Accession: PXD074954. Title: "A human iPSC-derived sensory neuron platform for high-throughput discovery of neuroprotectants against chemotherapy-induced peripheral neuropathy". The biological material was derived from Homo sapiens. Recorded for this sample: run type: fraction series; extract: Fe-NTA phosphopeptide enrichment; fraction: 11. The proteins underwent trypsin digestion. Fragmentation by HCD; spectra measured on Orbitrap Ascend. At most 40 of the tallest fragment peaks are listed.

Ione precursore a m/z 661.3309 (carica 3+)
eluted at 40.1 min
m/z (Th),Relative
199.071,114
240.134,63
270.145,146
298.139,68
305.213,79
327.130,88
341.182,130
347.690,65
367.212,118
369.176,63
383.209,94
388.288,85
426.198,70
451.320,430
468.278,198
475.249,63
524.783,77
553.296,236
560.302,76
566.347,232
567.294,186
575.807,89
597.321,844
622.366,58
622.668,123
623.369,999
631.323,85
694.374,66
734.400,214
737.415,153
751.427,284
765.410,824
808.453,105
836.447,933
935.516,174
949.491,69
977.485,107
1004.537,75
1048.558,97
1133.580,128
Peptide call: [+304.2071]-YEPAAVS[+79.9663]EQGDK[+304.2071] (almost certain)
Mass error: +0.9 ppm
Organism: Homo sapiens
Measured neutral mass: 1980.971 Da
Fragment assignments: {"240.134": "internal PAA", "298.139": "internal EPA", "305.213": "intact tag", "367.212": "y4-H2O++", "369.176": "internal EPAA", "451.320": "y1", "468.278": "b1", "475.249": "y6-H3PO4++", "524.783": "y7-H3PO4++", "560.302": "y8-H3PO4++", "566.347": "y2", "597.321": "b2", "623.369": "y3", "694.374": "b3", "734.400": "y4-NH3", "737.415": "a4", "751.427": "y4", "765.410": "b4", "808.453": "a5", "836.447": "b5", "935.516": "b6", "949.491": "y6-H3PO4", "1004.537": "b7-H3PO4", "1048.558": "y7-H3PO4", "1133.580": "b8-H3PO4"}